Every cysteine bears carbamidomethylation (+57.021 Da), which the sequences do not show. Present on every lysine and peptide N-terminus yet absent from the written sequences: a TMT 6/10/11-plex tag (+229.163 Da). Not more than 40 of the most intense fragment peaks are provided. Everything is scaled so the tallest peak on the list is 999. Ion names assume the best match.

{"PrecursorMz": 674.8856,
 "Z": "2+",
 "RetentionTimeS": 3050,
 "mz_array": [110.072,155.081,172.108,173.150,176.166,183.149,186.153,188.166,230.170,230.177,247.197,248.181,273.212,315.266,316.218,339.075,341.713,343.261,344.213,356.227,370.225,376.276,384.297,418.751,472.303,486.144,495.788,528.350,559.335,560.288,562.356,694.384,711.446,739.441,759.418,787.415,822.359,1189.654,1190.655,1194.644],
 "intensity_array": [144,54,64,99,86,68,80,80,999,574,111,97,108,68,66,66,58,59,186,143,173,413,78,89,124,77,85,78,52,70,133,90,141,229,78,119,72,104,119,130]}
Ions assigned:
m/z 230.170: tag ion
m/z 376.276: y1
m/z 344.213: b1
m/z 562.356: y2
m/z 787.415: b5
m/z 759.418: a5
m/z 560.288: b3
m/z 316.218: a1
Match: NSENLWK
Est. probability: 90%
Molecular formula: C55[13C]8H99N13[15N]2O17 | Mass error: +1.0 ppm | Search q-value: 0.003 | Protein's organism: Homo sapiens | Measured neutral mass: 1347.757 Da | Residues whose order the peaks leave open: S2-E3, N4-L5

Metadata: Sample origin: Homo sapiens. Sample conditions: run type: fraction series; material: cells; fraction: 5. Peptides were generated by digestion with trypsin. Note that the data were acquired on Q Exactive HF with HCD fragmentation.